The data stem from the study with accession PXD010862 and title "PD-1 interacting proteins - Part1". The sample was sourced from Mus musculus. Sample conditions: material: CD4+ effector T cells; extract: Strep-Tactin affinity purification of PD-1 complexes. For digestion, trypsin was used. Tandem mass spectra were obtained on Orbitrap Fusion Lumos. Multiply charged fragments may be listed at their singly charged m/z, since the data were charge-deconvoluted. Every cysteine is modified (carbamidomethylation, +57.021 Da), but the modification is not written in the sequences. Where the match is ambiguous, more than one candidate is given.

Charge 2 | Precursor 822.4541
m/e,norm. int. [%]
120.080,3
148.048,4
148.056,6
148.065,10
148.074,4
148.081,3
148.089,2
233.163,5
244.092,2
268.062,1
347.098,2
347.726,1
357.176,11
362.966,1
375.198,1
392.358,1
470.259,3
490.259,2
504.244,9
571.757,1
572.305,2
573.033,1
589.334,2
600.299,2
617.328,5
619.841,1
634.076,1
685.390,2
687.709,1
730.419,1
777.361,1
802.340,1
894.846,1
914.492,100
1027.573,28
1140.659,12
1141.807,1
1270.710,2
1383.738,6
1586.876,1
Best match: SPGYVLDLIVTPQNK (confidence 0.85); or SPGYVLLDIVTPQNK (confidence 0.05)
Modifications: none
Elemental formula: C75H122N18O23
Calculated mass: 1642.8930 Da
Error: +0.4 ppm
Explained intensity: 25%
Bond coverage: 3 of 14
Source protein: CD48 antigen (Cd48, P18181)
Organism: Mus musculus
Observed mass: 1642.894 Da
Annotation for the first candidate:
504.244,b5
589.334,a6
617.328,b6
1027.573,y9
1140.659,y10
1383.738,b13